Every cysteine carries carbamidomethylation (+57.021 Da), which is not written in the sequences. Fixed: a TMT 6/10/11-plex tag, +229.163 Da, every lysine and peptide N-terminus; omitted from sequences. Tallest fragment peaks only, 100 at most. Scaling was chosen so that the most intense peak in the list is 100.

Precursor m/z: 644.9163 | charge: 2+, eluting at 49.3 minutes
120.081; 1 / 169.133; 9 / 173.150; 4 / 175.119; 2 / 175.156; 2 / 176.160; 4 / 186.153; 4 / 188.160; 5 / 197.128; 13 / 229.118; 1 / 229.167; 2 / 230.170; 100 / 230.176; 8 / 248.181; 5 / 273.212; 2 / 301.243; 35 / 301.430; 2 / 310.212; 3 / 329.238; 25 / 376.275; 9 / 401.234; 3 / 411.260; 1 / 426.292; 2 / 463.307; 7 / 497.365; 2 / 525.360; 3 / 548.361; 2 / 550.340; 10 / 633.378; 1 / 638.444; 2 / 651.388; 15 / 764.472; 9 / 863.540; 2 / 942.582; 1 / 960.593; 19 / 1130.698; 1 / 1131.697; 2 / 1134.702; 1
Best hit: VPVITSSK
Confidence in the match: almost certain
Competing matches: n/a
Elemental formula: C53[13C]8H107N11[15N]2O16; Precursor mass error: +1.0 ppm; Share of listed intensity explained: 84%; Backbone bonds with an ion: 7 of 7; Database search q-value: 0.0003; From protein: BTB/POZ domain-containing adapter for CUL3-mediated RhoA degradation protein 3 (Kctd10, Q922M3); Protein's organism: Mus musculus; Order not shown by the fragments: none
Ions assigned:
376.275,y1
463.307,y2
550.340,y3
651.388,y4
764.472,y5
863.540,y6
960.593,y7
329.238,b1
426.292,b2
525.360,b3
638.444,b4
633.378,y4-H2O
942.582,y7-H2O
301.243,a1
497.365,a3
169.133,int(PV-CO)
197.128,int(PV)
310.212,int(PVI)
411.260,int(PVIT)
230.170,cleaved tag

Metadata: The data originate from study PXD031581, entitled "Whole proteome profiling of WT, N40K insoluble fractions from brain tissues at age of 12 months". Organism: Mus musculus. Sample details: run type: fraction series; material: hippocampus; time: 12 months of age; extract: RIPA-insoluble fraction (8 M urea, 2% SDS); tmt mix: wild type and N40K transgenic; fraction: 29. Proteins were cut into peptides with trypsin. Precursors were fragmented using HCD; instrument: Q Exactive HF.